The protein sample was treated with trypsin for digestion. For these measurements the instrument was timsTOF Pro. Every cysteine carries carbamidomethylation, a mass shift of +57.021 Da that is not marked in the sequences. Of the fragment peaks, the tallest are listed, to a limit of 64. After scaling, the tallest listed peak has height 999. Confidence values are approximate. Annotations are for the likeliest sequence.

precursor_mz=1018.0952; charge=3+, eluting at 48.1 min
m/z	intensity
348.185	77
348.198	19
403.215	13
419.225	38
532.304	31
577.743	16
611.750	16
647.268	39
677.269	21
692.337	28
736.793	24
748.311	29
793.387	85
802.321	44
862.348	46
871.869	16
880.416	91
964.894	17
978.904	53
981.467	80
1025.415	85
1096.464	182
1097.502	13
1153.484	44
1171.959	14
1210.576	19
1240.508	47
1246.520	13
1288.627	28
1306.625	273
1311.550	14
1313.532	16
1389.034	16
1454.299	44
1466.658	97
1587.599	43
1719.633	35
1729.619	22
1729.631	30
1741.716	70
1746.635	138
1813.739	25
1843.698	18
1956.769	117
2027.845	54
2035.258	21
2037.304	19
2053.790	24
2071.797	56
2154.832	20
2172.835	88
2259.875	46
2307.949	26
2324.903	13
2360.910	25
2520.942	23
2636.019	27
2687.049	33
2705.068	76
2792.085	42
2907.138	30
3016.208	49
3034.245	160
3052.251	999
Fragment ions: 348.185 y3+ | 419.225 y4+ | 532.304 y5+ | 611.750 b11-H2O++ | 647.268 b12-H2O++ | 677.269 b5+ | 692.337 y6+ | 748.311 b6+ | 793.387 y7+ | 862.348 b7+ | 880.416 y8+ | 981.467 y9+ | 1025.415 b8+ | 1096.464 b9+ | 1153.484 b10+ | 1171.959 b21-H2O++ | 1240.508 b11+ | 1288.627 y12-H2O+ | 1306.625 y12+ | 1311.550 b12+ | 1466.658 y13+ | 1729.619 b15-NH3+ | 1741.716 y15+ | 1746.635 b15+ | 1843.698 b16+ | 1956.769 b17+ | 2027.845 y19+ | 2053.790 b18-H2O+ | 2071.797 b18+ | 2154.832 b19-H2O+ | 2172.835 b19+ | 2259.875 b20+ | 2360.910 b21+ | 2520.942 b22+ | 2687.049 b24-H2O+ | 2705.068 b24+ | 2792.085 b25+ | 2907.138 y26-NH3+ | 3052.251 precursor+
Rank 1: KCICDANYAGSACDCPLDTSTCLASNK
Match confidence: almost certain
Formula: C120H194N36O47S5
Monoisotopic mass: 3051.2501 Da
Precursor mass error: +4.5 ppm
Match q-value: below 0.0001
Neutral mass: 3051.264 Da
Residues whose order the peaks leave open: K1-D5, C13-D14, N26-K27